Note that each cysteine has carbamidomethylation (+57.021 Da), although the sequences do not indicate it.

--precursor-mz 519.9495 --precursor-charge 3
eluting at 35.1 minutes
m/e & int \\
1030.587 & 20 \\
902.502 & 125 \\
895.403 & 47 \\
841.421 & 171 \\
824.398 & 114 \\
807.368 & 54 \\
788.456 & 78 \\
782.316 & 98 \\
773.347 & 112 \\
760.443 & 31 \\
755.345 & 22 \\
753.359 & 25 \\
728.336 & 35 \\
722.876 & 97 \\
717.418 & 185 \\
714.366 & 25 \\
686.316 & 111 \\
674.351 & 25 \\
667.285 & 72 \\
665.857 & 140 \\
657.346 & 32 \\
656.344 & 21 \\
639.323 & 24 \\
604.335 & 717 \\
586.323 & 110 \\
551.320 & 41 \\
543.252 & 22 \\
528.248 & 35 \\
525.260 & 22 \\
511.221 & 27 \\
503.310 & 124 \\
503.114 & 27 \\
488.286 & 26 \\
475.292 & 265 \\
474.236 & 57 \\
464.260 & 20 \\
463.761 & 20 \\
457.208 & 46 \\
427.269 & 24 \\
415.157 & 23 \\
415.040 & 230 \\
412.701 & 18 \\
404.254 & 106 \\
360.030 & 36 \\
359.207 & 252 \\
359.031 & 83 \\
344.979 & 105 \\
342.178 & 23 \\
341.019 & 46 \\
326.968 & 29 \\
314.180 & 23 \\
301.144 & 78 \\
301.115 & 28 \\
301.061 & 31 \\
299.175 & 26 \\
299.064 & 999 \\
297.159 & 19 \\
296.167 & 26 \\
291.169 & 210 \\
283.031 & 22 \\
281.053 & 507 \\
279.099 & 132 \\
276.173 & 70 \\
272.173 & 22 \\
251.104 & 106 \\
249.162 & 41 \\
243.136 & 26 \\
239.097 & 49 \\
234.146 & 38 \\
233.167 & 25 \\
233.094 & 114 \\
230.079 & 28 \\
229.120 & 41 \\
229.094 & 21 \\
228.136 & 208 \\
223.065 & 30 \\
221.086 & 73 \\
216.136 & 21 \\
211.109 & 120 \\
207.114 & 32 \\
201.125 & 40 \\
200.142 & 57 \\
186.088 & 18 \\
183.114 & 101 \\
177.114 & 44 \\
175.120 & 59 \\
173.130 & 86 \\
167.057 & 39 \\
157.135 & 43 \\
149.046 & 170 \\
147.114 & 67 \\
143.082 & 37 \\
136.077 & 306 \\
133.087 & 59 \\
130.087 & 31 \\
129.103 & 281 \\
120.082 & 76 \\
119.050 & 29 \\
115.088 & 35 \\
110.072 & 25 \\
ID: LNNDAKNAIEALGSK [0.99]
Elemental formula: C65H112N20O24 | Precursor mass error: +6.9 ppm | Cleavages seen: 14 of 14 | From protein: Protein FAM3B (FAM3B, P58499) | Position in protein: 163-177 | Precursor neutral mass: 1556.827 Da | Order taken from the database: none
Identified fragments: 129.103: y1-H2O, 130.087: y1-NH3, 147.114: y1, 200.142: a2, 211.109: b2-NH3, 216.136: y2-H2O, 228.136: b2, 234.146: y2, 291.169: y3, 299.175: int NAI, 301.115: int NDA, 342.178: b3, 404.254: y4, 412.701: b8-NH3++, 415.157: int NNDA, 427.269: int KNAI, 457.208: b4, 475.292: y5, 511.221: b5-NH3, 528.248: b5, 551.320: y11++, 586.323: y6-H2O, 604.335: y6, 656.344: b6, 657.346: y13-NH3++, 665.857: y13++, 714.366: y14-NH3++, 717.418: y7, 722.876: y14++, 753.359: b7-NH3, 788.456: y8, 824.398: b8-NH3, 841.421: b8, 902.502: y9, 1030.587: y10

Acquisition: The sample was prepared from Homo sapiens. Proteolysis was carried out with trypsin. Fragmentation method: HCD.